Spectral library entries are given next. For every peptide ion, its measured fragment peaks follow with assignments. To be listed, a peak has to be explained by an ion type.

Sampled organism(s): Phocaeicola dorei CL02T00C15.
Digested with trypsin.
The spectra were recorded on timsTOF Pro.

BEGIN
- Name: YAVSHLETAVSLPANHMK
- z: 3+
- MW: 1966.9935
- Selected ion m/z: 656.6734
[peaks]
349.178;0.13 = y6^2+,
415.215;0.05 = y3,
420.197;0.06 = int PANH,
442.220;0.02 = b8-H2O^2+,
451.223;0.06 = b8^2+,
486.743;0.04 = b9^2+,
512.237;0.04 = y4-NH3,
529.260;0.03 = y4,
551.241;0.08 = int PANHM,
570.788;0.12 = b11-H2O^2+,
579.797;0.08 = b11^2+,
600.294;0.06 = y5,
671.351;0.04 = b6,
680.319;0.05 = y6-NH3,
697.344;1.00 = y6,
800.394;0.04 = b7,
810.426;0.08 = y7,
867.454;0.05 = y16^2+,
883.432;0.05 = b8-H2O,
897.456;0.18 = y8,
901.437;0.06 = b8,
954.468;0.06 = b9-H2O,
972.474;0.14 = b9,
996.522;0.03 = y9,
1071.546;0.03 = b10,
1140.555;0.04 = b11-H2O,
1158.581;0.03 = b11
END
P(correct): 99%

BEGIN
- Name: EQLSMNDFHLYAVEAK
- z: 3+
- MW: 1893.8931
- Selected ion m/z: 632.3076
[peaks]
218.149;0.06 = y2,
240.099;0.20 = b2-H2O,
258.109;0.17 = b2,
347.191;0.14 = y3,
353.184;0.08 = b3-H2O,
371.188;0.05 = b3,
440.213;0.08 = b4-H2O,
465.754;0.11 = y8^2+,
517.297;0.16 = y5,
539.287;0.19 = y9^2+,
596.806;0.10 = y10^2+,
653.827;0.49 = y11^2+,
654.325;0.52 = y11^2+ isotope,
680.359;0.30 = y6,
710.838;0.05 = y12-NH3^2+,
719.347;0.40 = y12^2+,
753.858;0.14 = y13-H2O^2+,
762.862;1.00 = y13^2+,
793.445;0.27 = y7,
810.898;0.08 = y14-NH3^2+,
819.402;0.55 = y14^2+,
819.905;0.72 = y14^2+ isotope,
874.912;0.09 = b15^2+,
930.504;0.14 = y8
END
P(correct): 99%

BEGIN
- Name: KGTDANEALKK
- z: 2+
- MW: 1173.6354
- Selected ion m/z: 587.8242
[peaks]
274.106;0.06 = int GTD,
275.209;0.17 = y2,
402.198;0.15 = b4,
473.236;0.06 = b5,
523.779;0.47 = y10^2+,
578.817;1.00 = precursor-H2O^2+,
698.315;0.06 = b7-H2O,
716.321;0.31 = b7,
773.450;0.12 = y7,
787.356;0.06 = b8,
872.444;0.15 = a9,
900.440;0.30 = b9,
1028.539;0.17 = b10,
1029.526;0.17 = y10-NH3,
1046.552;0.12 = y10
END
P(correct): 99%

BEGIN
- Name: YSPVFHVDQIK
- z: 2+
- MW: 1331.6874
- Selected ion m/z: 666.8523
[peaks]
344.197;0.09 = int PVF,
388.261;0.06 = y3,
443.741;0.08 = y7^2+,
447.231;0.11 = b4,
503.281;0.08 = y4,
541.804;1.00 = y9^2+,
585.317;0.31 = y10^2+,
594.287;0.06 = b5,
602.350;0.16 = y5,
657.844;0.06 = precursor-H2O^2+,
658.348;0.10 = precursor-NH3^2+,
731.344;0.03 = b6,
739.410;0.31 = y6,
869.451;0.03 = y7-NH3,
886.475;0.11 = y7,
1082.605;0.08 = y9
END
P(correct): 99%